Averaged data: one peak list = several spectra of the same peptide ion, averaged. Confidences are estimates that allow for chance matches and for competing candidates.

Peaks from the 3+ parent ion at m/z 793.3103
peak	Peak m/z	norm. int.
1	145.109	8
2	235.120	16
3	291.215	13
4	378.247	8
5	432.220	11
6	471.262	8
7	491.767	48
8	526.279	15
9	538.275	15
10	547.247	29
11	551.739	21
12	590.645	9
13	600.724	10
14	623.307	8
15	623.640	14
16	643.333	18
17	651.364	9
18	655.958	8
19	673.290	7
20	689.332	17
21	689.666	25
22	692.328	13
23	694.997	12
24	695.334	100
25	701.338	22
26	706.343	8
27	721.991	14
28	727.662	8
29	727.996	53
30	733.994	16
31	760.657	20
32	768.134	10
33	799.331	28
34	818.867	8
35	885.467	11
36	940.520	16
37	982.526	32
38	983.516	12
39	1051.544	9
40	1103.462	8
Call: [+144.1021]-GTEDGS[+79.9663]GS[+79.9663]PHS[+79.9663]PPHLC[+57.0215]SK[+144.1021] 99%
Theoretical neutral mass: 2376.9092 Da; Share of listed intensity explained: 39%; Bonds covered: 9 of 17
Fragment assignments:
291.215 → y1
378.247 → y2
538.275 → y3
651.364 → y4
885.467 → y6
982.526 → y7
491.767 → y7++
692.328 → y10++
432.220 → b3
547.247 → b4
1051.544 → y8-H3PO4
526.279 → y8-H3PO4++
643.333 → y10-H3PO4++
673.290 → b6-H3PO4
760.657 → precursor-H3PO4+++
145.109 → cleaved tag
983.516 → y7 M+1

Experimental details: The biological material was derived from Mus musculus. Fragmented using HCD.